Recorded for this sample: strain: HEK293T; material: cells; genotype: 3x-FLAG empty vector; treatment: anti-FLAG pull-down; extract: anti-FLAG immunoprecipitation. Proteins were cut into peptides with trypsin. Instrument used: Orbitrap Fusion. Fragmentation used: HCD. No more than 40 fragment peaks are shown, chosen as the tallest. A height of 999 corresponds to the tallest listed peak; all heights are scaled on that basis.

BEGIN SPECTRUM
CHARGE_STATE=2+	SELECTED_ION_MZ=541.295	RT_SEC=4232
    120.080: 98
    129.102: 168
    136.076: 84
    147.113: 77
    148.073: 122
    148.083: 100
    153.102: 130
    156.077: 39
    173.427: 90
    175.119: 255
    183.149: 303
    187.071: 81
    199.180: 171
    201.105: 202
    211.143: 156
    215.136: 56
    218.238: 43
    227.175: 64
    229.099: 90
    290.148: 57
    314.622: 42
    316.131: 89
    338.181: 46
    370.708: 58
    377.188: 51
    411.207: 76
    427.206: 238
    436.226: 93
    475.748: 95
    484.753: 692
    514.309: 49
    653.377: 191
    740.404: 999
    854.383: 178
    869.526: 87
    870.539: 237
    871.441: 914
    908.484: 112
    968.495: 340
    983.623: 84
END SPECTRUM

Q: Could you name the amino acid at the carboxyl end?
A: Arginine [R].

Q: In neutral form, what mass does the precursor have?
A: Using (m/z − 1.00728) × 2, the mass is 1080.575 Da.

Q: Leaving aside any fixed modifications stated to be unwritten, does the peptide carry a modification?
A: None.

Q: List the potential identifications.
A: LPMSLLHDR 0.99

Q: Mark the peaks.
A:
- 175.119: y1 +R
- 290.148: y2 +D
- 427.206: y3 +H
- 653.377: y5 +LL
- 740.404: y6 +S
- 370.708: y6²⁺
- 871.441: y7 +M
- 436.226: y7²⁺
- 968.495: y8 +P
- 484.753: y8²⁺
- 211.143: b2 +LP
- 475.748: y8-H2O²⁺
- 411.207: b4-H2O
- 183.149: a2
- 199.180: int. LL-CO
- 201.105: int. PM-CO
- 227.175: int. LL
- 229.099: int. PM
- 316.131: int. PMS

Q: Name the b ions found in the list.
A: b2.